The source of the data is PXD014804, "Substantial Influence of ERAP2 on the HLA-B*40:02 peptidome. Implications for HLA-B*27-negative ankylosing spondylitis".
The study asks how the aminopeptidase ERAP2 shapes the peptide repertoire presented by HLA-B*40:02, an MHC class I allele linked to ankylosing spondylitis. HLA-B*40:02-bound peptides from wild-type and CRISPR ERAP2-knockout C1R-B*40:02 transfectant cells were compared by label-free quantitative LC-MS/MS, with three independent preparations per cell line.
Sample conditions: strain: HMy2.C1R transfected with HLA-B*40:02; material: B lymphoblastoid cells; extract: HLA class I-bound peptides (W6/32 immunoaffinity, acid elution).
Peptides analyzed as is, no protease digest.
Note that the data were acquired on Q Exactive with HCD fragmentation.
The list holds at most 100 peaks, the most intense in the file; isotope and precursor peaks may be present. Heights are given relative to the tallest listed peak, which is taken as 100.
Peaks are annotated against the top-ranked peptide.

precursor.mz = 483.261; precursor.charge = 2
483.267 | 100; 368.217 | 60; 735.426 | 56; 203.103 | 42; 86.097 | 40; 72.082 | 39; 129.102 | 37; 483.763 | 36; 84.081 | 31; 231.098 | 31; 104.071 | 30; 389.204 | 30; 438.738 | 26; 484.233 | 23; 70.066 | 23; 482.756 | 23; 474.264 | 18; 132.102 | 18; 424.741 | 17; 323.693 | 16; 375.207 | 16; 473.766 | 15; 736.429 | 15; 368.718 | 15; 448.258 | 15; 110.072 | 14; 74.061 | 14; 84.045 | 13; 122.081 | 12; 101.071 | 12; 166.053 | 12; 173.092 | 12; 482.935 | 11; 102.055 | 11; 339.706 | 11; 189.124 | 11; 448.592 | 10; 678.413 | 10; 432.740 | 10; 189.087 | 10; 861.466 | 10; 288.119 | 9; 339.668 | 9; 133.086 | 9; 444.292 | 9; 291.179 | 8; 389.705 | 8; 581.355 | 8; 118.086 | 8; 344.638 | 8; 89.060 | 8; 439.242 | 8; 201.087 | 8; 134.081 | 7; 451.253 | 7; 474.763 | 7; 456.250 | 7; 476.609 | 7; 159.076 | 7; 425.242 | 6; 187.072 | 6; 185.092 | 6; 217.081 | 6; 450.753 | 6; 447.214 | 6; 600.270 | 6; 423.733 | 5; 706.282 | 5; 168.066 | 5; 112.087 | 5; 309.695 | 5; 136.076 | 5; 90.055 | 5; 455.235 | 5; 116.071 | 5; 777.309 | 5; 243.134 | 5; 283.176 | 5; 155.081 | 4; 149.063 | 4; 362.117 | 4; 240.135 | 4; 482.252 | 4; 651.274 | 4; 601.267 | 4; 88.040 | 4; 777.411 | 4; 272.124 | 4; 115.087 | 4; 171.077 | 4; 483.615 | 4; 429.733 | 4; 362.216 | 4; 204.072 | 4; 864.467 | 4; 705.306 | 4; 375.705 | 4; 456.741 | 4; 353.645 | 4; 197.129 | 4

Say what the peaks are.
[(90.06, "y1"), (189.12, "y2"), (444.29, "y4"), (581.36, "y5"), (291.18, "y5++"), (339.71, "y6++"), (735.43, "y7"), (368.22, "y7++"), (864.47, "y8"), (432.74, "y8++"), (231.10, "b2"), (288.12, "b3"), (339.67, "b6++"), (389.20, "b7++"), (438.74, "b8++"), (423.73, "y8-H2O++"), (429.73, "b8-H2O++"), (74.06, "a1"), (203.10, "a2"), (155.08, "int(GP)"), (159.08, "int(EG-CO)"), (187.07, "int(EG)"), (70.07, "imm P"), (72.08, "imm V"), (84.05, "imm E-H2O"), (102.06, "imm E"), (110.07, "imm H"), (112.09, "imm R-NH3"), (368.72, "y7++ iso1"), (389.71, "b7++ iso1"), (439.24, "b8++ iso1"), (736.43, "y7 iso1")]

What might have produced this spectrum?
TEGPHRVVA [0.99]